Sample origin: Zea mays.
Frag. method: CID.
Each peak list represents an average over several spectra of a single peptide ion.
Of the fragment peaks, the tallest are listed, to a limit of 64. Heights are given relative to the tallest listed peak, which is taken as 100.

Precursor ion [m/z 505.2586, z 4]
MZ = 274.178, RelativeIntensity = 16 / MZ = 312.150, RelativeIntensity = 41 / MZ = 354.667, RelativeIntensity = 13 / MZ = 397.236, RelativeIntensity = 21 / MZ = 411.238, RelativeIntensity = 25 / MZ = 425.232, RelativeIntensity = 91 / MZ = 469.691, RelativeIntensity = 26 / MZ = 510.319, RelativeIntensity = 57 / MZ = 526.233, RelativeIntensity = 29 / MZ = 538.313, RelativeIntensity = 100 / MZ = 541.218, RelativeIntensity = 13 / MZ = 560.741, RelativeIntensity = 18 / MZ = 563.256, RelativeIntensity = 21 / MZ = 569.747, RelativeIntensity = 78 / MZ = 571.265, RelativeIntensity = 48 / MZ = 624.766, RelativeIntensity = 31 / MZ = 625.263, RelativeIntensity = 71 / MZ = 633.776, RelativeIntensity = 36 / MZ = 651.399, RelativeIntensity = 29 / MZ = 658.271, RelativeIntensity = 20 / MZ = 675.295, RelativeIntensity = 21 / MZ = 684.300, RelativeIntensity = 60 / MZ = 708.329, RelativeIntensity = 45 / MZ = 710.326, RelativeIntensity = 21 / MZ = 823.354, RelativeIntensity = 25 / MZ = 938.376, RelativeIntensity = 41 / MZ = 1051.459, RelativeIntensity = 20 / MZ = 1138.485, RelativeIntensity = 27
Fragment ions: 274.178 = y2 +VR | 411.238 = y3 +H | 571.265 = y4 +C(cam) | 708.329 = y5 +H | 354.667 = y5^2 | 823.354 = y6 +D | 938.376 = y7 +D | 469.691 = y7^2 | 1051.459 = y8 +L | 526.233 = y8^2 | 1138.485 = y9 +S | 569.747 = y9^2 | 633.776 = y10^2 +Q | 684.300 = y11^2 +T | 312.150 = b3 +PDV | 425.232 = b4 +L | 538.313 = b5 +L | 651.399 = b6 +I | 560.741 = y9-H2O^2 | 624.766 = y10-H2O^2 | 625.263 = y10-NH3^2 | 675.295 = y11-H2O^2 | 397.236 = a4 | 510.319 = a5
Candidate peptides:
  PDVLLITQSLDDHC(cam)HVR	0.99
Theoretical neutral mass: 2017.0051 Da
Intensity explained: 93%
Order taken from the database: P1-V3, V16-R17